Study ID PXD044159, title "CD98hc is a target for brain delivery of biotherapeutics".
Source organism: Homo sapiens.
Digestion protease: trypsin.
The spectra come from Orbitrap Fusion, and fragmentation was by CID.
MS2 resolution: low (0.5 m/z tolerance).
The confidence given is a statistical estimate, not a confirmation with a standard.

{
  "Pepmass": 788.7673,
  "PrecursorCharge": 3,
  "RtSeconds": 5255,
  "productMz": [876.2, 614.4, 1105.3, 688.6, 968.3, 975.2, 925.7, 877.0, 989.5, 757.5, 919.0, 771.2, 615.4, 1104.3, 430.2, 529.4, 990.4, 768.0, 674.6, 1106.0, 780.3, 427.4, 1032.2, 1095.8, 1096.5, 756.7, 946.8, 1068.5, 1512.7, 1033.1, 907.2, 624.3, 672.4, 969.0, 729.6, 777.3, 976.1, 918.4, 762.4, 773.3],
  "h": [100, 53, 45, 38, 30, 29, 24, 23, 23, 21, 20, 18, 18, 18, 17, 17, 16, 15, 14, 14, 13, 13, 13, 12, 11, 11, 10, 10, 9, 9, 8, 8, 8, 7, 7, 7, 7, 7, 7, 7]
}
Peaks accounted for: b14^2+ at 876.2, y5 at 614.4, b11^2+ at 688.6, y17^2+ at 968.3, b16^2+ at 975.2, b15^2+ at 925.7, y8 at 989.5, y5 M+1 at 615.4, b2 at 430.2, b3 at 529.4, y8 M+1 at 990.4, b6^2+ at 427.4, b18^2+ at 1095.8, y13^2+ at 756.7, y11^2+ at 672.4, y6 at 729.6, y16^2+ at 918.4
Ranking: {"[TMT6plex]-AEVPARPAPQEPYDVVLQR": "99%"}
Mods: a TMT 6/10/11-plex tag on the N-terminus | Formula: C103[13C]4H171N28[15N]O31 | Mass error: +0.0 ppm | Intensity explained: 58% | Protein match: Membrane-associated guanylate kinase, WW and PDZ domain-containing protein 3 (MAGI3, Q5TCQ9) | Residues: 838-856